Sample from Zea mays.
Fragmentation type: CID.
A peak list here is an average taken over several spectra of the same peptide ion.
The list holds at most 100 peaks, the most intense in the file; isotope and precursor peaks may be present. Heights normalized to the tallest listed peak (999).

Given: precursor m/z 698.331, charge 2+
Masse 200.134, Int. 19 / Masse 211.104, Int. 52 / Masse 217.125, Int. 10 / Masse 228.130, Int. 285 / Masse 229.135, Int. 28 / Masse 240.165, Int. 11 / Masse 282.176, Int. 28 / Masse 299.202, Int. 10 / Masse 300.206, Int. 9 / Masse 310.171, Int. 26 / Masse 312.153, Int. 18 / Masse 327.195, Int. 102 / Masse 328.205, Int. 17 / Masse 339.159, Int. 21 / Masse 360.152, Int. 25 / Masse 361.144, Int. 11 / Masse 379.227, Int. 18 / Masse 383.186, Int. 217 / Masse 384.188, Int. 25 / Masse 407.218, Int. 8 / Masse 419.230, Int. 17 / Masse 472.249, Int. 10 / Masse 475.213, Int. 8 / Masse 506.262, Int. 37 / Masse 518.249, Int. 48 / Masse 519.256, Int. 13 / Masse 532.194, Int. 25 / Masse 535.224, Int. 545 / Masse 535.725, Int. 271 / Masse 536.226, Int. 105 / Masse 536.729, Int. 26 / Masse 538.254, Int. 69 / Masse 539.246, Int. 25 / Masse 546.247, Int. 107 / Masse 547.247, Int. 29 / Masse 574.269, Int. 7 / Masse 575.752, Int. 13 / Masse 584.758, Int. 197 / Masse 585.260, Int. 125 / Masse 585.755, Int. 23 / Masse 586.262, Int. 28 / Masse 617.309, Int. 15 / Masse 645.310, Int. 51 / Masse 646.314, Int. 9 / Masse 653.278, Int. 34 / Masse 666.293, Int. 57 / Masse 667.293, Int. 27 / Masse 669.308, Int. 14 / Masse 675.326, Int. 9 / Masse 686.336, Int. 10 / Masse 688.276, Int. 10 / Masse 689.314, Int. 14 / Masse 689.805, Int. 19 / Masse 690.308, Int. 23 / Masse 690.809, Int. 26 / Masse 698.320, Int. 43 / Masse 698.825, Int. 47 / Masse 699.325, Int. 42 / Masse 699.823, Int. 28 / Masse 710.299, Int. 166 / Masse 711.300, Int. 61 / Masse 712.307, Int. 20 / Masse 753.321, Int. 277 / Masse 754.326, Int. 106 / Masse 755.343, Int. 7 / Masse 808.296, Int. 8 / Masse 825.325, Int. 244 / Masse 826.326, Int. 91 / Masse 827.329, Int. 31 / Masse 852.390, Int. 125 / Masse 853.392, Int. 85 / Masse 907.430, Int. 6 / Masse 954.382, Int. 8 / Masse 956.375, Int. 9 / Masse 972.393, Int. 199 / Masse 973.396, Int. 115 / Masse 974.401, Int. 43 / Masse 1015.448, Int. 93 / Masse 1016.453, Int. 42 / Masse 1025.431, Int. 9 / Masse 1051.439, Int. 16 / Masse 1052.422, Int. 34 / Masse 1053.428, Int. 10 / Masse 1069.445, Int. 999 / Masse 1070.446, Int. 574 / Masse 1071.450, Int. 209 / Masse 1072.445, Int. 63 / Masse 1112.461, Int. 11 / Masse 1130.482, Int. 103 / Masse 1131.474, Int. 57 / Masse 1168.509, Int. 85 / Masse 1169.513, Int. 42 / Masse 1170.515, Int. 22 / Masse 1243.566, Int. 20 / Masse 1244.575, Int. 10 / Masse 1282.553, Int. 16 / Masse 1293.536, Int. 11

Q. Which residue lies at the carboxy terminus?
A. R = arginine.

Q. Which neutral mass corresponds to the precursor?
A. Taking the proton mass 1.00728 off the m/z and then multiplying by 2 gives 1394.647 Da.

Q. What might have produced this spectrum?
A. LNVPFDGDSFER 99%

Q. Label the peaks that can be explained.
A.
1069.445,y9
1070.446,y9 isotope
535.224,y9^2
228.130,b2
535.725,y9^2 isotope
825.325,y7
1071.450,y9 2nd isotope
972.393,y8
584.758,y10^2
710.299,y6
585.260,y10^2 isotope
973.396,y8 isotope
536.226,y9^2 2nd isotope
327.195,b3
826.326,y7 isotope
1168.509,y10
538.254,y4
1072.445,y9 3rd isotope
711.300,y6 isotope
211.104,b2-NH3
698.825,precursor^2 isotope
974.401,y8 2nd isotope
698.320,precursor^2
699.325,precursor^2 2nd isotope
1169.513,y10 isotope
1052.422,y9-NH3
653.278,y5
827.329,y7 2nd isotope
229.135,b2 isotope
699.823,precursor^2 3rd isotope
586.262,y10^2 3rd isotope
536.729,y9^2 3rd isotope
690.809,precursor-NH3^2 2nd isotope
310.171,b3-NH3
532.194,internal-PFDGD
360.152,internal-PFD
585.755,y10^2 2nd isotope
690.308,precursor-NH3^2 isotope
1170.515,y10 2nd isotope
712.307,y6 2nd isotope
689.805,precursor-NH3^2
200.134,a2
328.205,b3 isotope
1051.439,y9-H2O
1282.553,y11
669.308,b6-NH3
689.314,precursor-H2O^2
575.752,y10-H2O^2
1053.428,y9-NH3 isotope
299.202,a3
686.336,b6
407.218,b4-NH3
808.296,y7-NH3
954.382,y8-H2O

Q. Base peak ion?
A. m/z 1069.445 is labelled y9, which refers to the last 9 residues (PFDGDSFER), charge 1+.